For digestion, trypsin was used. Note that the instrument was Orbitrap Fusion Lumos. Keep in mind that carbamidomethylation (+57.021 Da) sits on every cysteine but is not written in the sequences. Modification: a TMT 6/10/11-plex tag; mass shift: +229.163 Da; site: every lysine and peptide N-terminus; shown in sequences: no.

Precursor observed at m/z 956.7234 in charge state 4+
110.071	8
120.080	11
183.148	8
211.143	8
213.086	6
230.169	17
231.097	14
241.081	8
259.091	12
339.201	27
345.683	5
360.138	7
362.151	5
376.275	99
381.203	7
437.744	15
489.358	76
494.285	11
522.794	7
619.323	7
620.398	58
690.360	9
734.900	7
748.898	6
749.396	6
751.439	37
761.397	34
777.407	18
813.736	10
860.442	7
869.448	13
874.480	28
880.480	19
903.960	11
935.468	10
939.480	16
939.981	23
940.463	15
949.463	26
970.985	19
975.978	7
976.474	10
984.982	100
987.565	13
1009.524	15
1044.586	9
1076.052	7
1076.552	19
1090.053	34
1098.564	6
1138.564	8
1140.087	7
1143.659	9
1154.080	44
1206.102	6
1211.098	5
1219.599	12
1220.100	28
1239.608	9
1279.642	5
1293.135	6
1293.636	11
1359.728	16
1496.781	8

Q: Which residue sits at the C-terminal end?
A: Residue: lysine (K).

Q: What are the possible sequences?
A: SSQSAALLGVTDHGPSCAPLQMFTEEEMMIK 99%

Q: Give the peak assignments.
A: 984.98 b18++; 376.28 y1; 489.36 y2; 620.40 y3; 1154.08 b21++; 751.44 y4; 761.40 b6; 1090.05 b20++; 874.48 b7; 1220.10 b22++ isotope; 339.20 int(PLQ); 949.46 b17++; 880.48 y5; 777.41 b14++; 230.17 whole tag; 1359.73 b12; 940.46 b17-H2O++; 1009.52 y6; 231.10 int(TE); 987.57 b8; 869.45 b16++; 259.09 int(EE); 1219.60 b22++; 1293.64 b23++ isotope; 120.08 imm F; 976.47 b18-NH3++; 690.36 b5; 1239.61 y8; 1044.59 b9; 1143.66 b10; 1496.78 b13; 183.15 int(PL-CO); 211.14 int(PL); 1138.56 y7; 110.07 imm H; 241.08 int(EE-H2O); 619.32 b4; 360.14 int(TEE); 860.44 b16-H2O++; 975.98 b18-H2O++; 1293.14 b23++; 749.40 b13++ isotope; 213.09 int(TE-H2O); 748.90 b13++; 1211.10 b22-NH3++

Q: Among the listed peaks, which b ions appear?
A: b4, b5, b6, b7, b8, b9, b10, b12, b13, b14, b16, b17, b18, b20, b21, b22 and b23.

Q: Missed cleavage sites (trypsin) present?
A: It has none.